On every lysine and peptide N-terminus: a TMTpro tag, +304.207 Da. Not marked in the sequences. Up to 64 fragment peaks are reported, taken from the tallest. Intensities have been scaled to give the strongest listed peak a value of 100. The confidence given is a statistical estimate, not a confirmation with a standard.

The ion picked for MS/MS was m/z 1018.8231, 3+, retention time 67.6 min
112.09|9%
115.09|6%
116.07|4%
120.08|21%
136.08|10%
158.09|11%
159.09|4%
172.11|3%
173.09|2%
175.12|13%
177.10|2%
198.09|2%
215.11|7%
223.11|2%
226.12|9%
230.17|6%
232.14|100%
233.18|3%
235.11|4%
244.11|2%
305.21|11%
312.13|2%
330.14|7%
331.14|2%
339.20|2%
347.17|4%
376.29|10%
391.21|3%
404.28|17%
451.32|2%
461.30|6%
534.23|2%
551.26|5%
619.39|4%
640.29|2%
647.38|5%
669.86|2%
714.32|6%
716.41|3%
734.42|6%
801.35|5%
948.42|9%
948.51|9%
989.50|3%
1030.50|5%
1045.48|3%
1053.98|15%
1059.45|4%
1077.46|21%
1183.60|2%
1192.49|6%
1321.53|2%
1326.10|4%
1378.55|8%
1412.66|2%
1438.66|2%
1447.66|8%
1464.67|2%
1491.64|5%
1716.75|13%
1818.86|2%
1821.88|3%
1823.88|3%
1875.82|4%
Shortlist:
- VGWSVDFSRPQLGEDEFSYGFDGR (prob. 99%)
Modified residues: only the fixed ones
Chemical formula: C132[13C]7H197N33[15N]2O43
Calculated monoisotopic mass: 3053.4480 Da
Share of listed intensity explained: 84%
Backbone bonds with an ion: 18 of 23
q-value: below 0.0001
Species: Homo sapiens
Order not fixed by the main ion series: V5-D6, F7-R9, P10-Q11, G20-F21
Peaks accounted for: 232.14 [y2]; 1077.46 [y9]; 120.08 [immonium F]; 404.28 [b1]; 1053.98 [y18 2+]; 1716.75 [y15]; 175.12 [y1]; 305.21 [intact tag]; 158.09 [y1-NH3]; 376.29 [a1]; 136.08 [immonium Y]; 226.12 [int(PQ)]; 948.51 [b6]; 948.42 [y8]; 112.09 [immonium R-NH3]; 1378.55 [y12]; 215.11 [y2-NH3]; 330.14 [y3-NH3]; 461.30 [b2]; 1192.49 [y10]; 714.32 [y6]; 734.42 [b4]; 551.26 [y5]; 801.35 [y7]; 647.38 [b3]; 1491.64 [y13]; 1059.45 [y9-H2O]; 235.11 [int(FS)]; 619.39 [a3]; 159.09 [immonium W]; 1326.10 [y23 2+]; 347.17 [y3]; 391.21 [int(FSR)]; 716.41 [b4-H2O]; 989.50 [b15 2+]; 534.23 [y5-NH3]; 669.86 [b9 2+]; 339.20 [int(PQL)]; 640.29 [int(PQLGED)]; 244.11 [int(GW)]; 331.14 [int(GWS)]; 1321.53 [y11]

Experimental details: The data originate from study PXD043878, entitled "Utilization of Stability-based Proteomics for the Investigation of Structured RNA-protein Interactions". The sample analysed here came from Homo sapiens. Recorded for this sample: strain: LNCaP; material: nuclear lysate. Digestion of the proteins employed trypsin. The peptide ions were fragmented by HCD; the mass spectrometer was Orbitrap Exploris 480.